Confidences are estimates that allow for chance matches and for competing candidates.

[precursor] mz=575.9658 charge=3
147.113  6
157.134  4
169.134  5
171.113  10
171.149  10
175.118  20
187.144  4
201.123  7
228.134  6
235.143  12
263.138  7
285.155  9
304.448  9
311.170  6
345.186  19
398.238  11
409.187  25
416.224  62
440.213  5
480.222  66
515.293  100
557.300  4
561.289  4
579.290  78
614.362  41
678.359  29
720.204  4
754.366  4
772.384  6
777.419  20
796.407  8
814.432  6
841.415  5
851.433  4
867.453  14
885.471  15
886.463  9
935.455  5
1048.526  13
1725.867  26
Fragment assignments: y1 +R = 175.118 | y3 +SM(ox) = 409.187 | y4 +A = 480.222 | y5 +V = 579.290 | y6 +V = 678.359 | y7 +Y = 841.415 | b2 +IG = 171.113 | b4 +VQ = 398.238 | b8 = 814.432 | b9 +A = 885.471 | b10 +Y = 1048.526 | y3-CH4SO = 345.186 | y4-CH4SO = 416.224 | y5-CH4SO = 515.293 | y6-CH4SO = 614.362 | y7-CH4SO = 777.419 | b8-H2O = 796.407 | b9-H2O = 867.453 | int(VQ) = 228.134 | int(YV-CO) = 235.143 | int(YV) = 263.138 | int(GVQ) = 285.155
Possible peptides:
1) IGVQLTDSAYVVASM(ox)R (0.99)
Modified residues: oxidation on M15
Monoisotopic mass: 1724.8767 Da
Precursor neutral mass: 1724.876 Da

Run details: Sample source (organism): Homo sapiens. Cleaved with trypsin. Which instrument? Q Exactive HF. Charge deconvolution was applied to those fragments whose charge was readable.